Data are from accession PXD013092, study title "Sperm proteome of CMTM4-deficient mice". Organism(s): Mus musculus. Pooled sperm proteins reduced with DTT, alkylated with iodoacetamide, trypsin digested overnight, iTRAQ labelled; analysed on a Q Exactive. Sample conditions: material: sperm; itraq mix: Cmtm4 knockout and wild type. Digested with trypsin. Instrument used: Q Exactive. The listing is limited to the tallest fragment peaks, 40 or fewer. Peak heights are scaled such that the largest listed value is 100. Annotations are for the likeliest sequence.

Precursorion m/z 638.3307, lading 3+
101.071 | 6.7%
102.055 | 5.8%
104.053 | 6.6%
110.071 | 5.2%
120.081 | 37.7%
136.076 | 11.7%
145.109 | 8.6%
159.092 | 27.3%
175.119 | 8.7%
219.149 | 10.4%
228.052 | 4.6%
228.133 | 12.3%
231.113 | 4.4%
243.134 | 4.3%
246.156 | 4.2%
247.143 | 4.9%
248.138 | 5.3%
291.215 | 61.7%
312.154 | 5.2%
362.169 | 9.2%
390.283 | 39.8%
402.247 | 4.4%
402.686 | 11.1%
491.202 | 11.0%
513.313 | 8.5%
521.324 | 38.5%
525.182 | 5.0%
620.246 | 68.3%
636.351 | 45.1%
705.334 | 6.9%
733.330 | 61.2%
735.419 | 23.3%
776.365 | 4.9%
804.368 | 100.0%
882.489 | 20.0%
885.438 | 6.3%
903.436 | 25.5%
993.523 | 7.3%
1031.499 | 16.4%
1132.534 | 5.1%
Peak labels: imm. Q = 101.071 | imm. E = 102.055 | imm. M = 104.053 | imm. F = 120.081 | cleaved tag = 145.109 | internal-FV-CO = 219.149 | internal-VQ = 228.133 | internal-EI = 243.134 | internal-FV = 247.143 | y1 = 291.215 | internal-FVD = 362.169 | y2 = 390.283 | b3 = 491.202 | y3 = 521.324 | b4 = 620.246 | y4 = 636.351 | a5 = 705.334 | b5 = 733.330 | y5 = 735.419 | b6 = 804.368 | y6 = 882.489 | b7 = 903.436 | y7-NH3 = 993.523 | b8 = 1031.499
Assignment: [+144.1021]-C[+57.0215]GEEIAVQFVDMVK[+144.1021] (prob. 0.99)
Elemental formula: C78[13C]6H137N19[15N]2O25S2
Monoisotopic mass: 1911.9678 Da
Error: +1.3 ppm
Share of listed intensity explained: 84%
Cleavages seen: 11 of 13
From protein: D-3-phosphoglycerate dehydrogenase (Phgdh, Q61753)
Residues: 295-308
Organism: Mus musculus